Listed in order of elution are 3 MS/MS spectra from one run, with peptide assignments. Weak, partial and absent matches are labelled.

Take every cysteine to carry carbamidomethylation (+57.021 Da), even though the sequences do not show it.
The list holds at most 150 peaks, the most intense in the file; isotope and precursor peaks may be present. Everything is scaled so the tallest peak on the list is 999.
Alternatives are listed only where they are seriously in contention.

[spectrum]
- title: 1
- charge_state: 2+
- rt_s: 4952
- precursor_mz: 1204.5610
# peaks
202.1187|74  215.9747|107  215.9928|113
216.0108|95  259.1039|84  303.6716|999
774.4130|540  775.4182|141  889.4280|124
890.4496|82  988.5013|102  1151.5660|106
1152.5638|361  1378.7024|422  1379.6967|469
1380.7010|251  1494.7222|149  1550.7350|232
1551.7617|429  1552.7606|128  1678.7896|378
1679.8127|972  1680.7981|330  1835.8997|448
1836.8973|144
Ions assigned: 774.4130 y7 | 889.4280 y8 | 988.5013 y9 | 1151.5660 y10 | 1378.7024 y13 | 1550.7350 y15 | 1678.7896 y17 | 259.1039 b3 | 775.4182 y7+i | 1379.6967 y13+i | 1380.7010 y13+2i
Assignment: SGNPSMGVGAGN(+0.98)GAVYVDATANLER (tentative)
Precursor neutral mass: 2407.107 Da

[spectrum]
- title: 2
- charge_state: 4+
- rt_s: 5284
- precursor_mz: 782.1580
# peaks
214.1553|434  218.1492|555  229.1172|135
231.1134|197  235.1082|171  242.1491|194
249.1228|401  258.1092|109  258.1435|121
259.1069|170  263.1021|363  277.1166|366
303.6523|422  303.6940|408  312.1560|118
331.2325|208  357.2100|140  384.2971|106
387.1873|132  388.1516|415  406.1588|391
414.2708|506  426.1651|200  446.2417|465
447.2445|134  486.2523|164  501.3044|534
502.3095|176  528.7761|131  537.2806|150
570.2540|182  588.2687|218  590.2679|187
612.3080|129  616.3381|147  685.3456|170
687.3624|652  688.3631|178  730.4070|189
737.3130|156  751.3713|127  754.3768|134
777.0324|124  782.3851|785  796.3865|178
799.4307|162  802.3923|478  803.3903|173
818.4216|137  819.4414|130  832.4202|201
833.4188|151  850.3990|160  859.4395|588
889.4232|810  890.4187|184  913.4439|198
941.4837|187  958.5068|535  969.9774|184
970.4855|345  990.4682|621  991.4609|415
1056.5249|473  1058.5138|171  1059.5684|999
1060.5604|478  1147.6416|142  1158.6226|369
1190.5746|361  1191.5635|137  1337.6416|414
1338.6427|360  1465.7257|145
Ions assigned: 218.1492 y2 | 414.2708 y4 | 501.3044 y5 | 616.3381 y6 | 687.3624 y7 | 802.3923 y8 | 889.4232 y9 | 990.4682 y10 | 1190.5746 y12 | 1337.6416 y13 | 1465.7257 y14 | 941.4837 y18(2+) | 969.9774 y19(2+) | 242.1491 b2 | 537.2806 b9(2+) | 799.4307 b7-NH3 | 1056.5249 b9-NH3 | 528.7761 b9-NH3(2+) | 1059.5684 b19-NH3(2+) | 214.1553 a2 | 231.1134 internal FT-H2O | 249.1228 internal FT | 258.1092 internal QE | 258.1435 internal KE | 502.3095 y5+i | 688.3631 y7+i | 803.3903 y8+i | 890.4187 y9+i | 970.4855 y19(2+)+i | 1338.6427 y13+i
Assignment: QLFKEGLQEIGETSVKFTVTSDADSPVAK as its M+1 isotope (confident)
Modified residues: none
Molecular formula: C138H222N34O48
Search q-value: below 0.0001
Protein match: Peptide ABC transporter substrate-binding protein (IGS65_006550, A0AAX1K1D8)
Precursor neutral mass: 3124.603 Da (M+1 peak)

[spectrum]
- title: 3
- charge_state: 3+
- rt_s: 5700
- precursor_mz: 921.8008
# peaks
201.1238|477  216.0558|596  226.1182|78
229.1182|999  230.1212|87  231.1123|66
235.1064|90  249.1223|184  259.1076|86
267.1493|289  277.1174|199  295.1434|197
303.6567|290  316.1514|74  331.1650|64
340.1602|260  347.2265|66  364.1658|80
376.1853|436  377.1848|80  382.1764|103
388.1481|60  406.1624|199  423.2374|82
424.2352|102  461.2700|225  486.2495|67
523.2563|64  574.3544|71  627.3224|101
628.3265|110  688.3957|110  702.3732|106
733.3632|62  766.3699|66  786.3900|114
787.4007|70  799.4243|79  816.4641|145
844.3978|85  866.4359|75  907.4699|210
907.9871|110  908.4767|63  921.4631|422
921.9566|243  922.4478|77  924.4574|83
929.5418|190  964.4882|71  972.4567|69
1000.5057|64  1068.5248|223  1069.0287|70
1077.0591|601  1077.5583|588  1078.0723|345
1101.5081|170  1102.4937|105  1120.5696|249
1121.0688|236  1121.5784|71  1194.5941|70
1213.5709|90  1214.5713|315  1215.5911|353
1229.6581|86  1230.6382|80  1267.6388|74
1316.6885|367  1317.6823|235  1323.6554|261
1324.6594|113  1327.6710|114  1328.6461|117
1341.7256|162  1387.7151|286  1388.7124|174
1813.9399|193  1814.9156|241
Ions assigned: 347.2265 y3 | 461.2700 y4 | 574.3544 y5 | 688.3957 y6 | 816.4641 y7 | 929.5418 y8 | 1229.6581 y11 | 1316.6885 y12 | 1387.7151 y13 | 1813.9399 y17 | 907.4699 y17(2+) | 964.4882 y18(2+) | 1077.0591 y21(2+) | 1120.5696 y22(2+) | 1267.6388 y24(2+) | 229.1182 b2 | 376.1853 b3 | 523.2563 b4 | 799.4243 y7-NH3 | 1068.5248 y21-NH3(2+) | 1323.6554 y25-NH3(2+) | 201.1238 a2 | 921.4631 prec(3+) | 226.1182 internal PGA | 235.1064 internal FS | 249.1223 internal EF-CO | 259.1076 internal EF-H2O | 267.1493 internal FF-CO | 277.1174 internal EF | 295.1434 internal FF | 340.1602 internal PGAN | 364.1658 internal FFS-H2O | 382.1764 internal FFS | 230.1212 b2+i | 377.1848 b3+i | 1069.0287 y21-NH3(2+)+i | 1077.5583 y21(2+)+i | 1121.0688 y22(2+)+i | 1121.5784 y22(2+)+2i | 1317.6823 y12+i | 1388.7124 y13+i
Assignment: VEFFSPGANPSNKASGGWLQNLNSLK as its M+1 isotope (confident)
Modified residues: none
Molecular formula: C124H188N34O38
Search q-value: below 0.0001
Protein match: Formate acetyltransferase (pfl, Q59934)
Precursor neutral mass: 2762.381 Da (M+1 peak)

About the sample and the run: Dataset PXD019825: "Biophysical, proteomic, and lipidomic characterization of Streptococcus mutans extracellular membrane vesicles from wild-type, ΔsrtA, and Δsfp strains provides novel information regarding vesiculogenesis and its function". Species sampled: Streptococcus mutans serotype C. Sample conditions: material: cytoplasmic membrane; medium: Terleckyj defined medium; genotype: wild type. The protease here was trypsin. Measurements were performed with Q Exactive HF as the instrument.